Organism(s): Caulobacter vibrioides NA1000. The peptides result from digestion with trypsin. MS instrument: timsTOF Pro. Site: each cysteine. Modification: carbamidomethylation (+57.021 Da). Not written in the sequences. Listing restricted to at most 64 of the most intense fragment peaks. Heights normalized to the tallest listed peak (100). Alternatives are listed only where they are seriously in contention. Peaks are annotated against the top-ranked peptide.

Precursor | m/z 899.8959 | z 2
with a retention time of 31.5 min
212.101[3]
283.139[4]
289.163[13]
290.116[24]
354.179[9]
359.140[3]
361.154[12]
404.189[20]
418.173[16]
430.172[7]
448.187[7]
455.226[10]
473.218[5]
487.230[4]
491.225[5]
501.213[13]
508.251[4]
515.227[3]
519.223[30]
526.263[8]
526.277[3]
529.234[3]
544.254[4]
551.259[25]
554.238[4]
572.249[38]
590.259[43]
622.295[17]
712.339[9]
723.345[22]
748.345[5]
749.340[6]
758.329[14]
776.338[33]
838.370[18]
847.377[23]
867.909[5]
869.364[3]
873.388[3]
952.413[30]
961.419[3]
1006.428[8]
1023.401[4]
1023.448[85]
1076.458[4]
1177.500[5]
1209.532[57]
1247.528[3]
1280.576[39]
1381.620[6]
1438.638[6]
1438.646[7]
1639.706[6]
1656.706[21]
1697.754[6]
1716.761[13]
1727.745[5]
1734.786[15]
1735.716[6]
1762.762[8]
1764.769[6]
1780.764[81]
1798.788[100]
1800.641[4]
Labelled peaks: y2 at 289.163 | b3 at 290.116 | b5-CH4SO at 354.179 | b4 at 361.154 | y3 at 404.189 | b5 at 418.173 | b6-CH4SO at 455.226 | a6 at 491.225 | b6-H2O at 501.213 | b6 at 519.223 | b7-CH4SO at 526.263 | y4 at 551.259 | b7-H2O at 572.249 | b7 at 590.259 | y5 at 622.295 | b8-CH4SO at 712.339 | y6 at 723.345 | a8 at 748.345 | b8-H2O at 758.329 | b8 at 776.338 | y7 at 838.370 | b9 at 847.377 | y8 at 952.413 | b10 at 961.419 | y9-NH3 at 1006.428 | y9 at 1023.448 | b11 at 1076.458 | b12 at 1177.500 | y10 at 1209.532 | y11 at 1280.576 | y12 at 1381.620 | y13 at 1438.638 | y15 at 1656.706 | y16 at 1727.745 | precursor at 1798.788
What it could be:
* AAM(ox)AGTAWANDTAFDNR (very strong, 99%)
Calculated monoisotopic mass: 1797.7740 Da; Backbone bonds with an ion: 15 of 16; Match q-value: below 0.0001; Protein match: TonB-dependent outer membrane receptor (CCNA_01034, A0A0H3C8G9); Measured neutral mass: 1797.777 Da